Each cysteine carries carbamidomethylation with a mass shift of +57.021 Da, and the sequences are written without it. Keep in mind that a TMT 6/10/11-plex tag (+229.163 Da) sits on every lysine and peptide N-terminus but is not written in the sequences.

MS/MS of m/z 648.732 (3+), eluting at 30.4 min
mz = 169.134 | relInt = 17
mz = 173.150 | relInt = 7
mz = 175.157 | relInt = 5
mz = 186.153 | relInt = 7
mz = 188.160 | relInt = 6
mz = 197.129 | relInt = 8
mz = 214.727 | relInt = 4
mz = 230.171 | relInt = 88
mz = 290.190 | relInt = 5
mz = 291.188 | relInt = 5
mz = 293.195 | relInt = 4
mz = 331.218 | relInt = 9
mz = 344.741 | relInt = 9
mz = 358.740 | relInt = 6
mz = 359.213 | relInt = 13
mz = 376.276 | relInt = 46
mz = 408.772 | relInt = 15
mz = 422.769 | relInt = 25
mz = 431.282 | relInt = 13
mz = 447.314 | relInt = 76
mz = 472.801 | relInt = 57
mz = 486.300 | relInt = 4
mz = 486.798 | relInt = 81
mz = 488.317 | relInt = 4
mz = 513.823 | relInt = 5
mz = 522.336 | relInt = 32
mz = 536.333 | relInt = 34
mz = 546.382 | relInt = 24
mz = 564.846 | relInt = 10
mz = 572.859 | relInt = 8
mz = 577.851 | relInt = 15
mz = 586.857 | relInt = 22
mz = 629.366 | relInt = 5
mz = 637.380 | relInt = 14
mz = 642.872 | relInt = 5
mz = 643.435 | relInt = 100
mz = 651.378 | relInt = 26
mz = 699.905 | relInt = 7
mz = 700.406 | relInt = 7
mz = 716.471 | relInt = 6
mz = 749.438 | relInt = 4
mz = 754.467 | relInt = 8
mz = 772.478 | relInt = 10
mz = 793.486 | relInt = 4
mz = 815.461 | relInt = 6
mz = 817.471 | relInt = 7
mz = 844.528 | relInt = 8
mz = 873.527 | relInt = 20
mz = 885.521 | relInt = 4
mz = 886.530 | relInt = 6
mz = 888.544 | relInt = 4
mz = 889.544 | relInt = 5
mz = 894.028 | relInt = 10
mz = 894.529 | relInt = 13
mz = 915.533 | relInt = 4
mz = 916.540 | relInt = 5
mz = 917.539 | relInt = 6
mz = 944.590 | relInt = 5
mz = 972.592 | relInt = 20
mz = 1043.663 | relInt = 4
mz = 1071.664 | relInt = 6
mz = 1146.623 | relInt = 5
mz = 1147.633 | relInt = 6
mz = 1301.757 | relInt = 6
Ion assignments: 376.276 [y1 +K], 447.314 [y2 +A], 546.382 [y3 +V], 643.435 [y4 +P], 772.478 [y5 +E], 873.527 [y6 +T], 793.486 [y10^2+], 359.213 [b1 +E], 716.471 [b2 +K], 358.740 [b2^2+], 844.528 [b3 +Q], 422.769 [b3^2+], 972.592 [b4 +Q], 486.798 [b4^2+], 1071.664 [b5 +V], 536.333 [b5^2+], 586.857 [b6^2+ +T], 1301.757 [b7 +E], 651.378 [b7^2+], 699.905 [b8^2+ +P], 749.438 [b9^2+ +V], 754.467 [y5-H2O], 577.851 [b6-H2O^2+], 331.218 [a1], 944.590 [a4], 1043.663 [a5], 169.134 [int PV-CO], 197.129 [int PV], 230.171 [intact tag], 700.406 [b8^2+ isotope]
Suggested sequence: EKQQVTEPVAK (0.99)
Chemical formula: C78[13C]12H153N18[15N]3O25
Calculated monoisotopic mass: 1943.1660 Da
Explained intensity: 70%
Backbone bonds with an ion: 10 of 10
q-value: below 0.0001

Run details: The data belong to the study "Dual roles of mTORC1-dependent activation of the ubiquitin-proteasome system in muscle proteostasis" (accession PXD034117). The sample comes from Mus musculus. Gastrocnemius or tibialis anterior lysed in SDC, trypsin digested, TMT 10-plex labeled, high-pH fractionated into 12 fractions; nanoLC (EASY-nLC 1000, C18, 90 min gradient) on Q Exactive HF, HCD. Conditions of this sample: material: skeletal muscle. Digestion was done with trypsin. MS used: Q Exactive HF.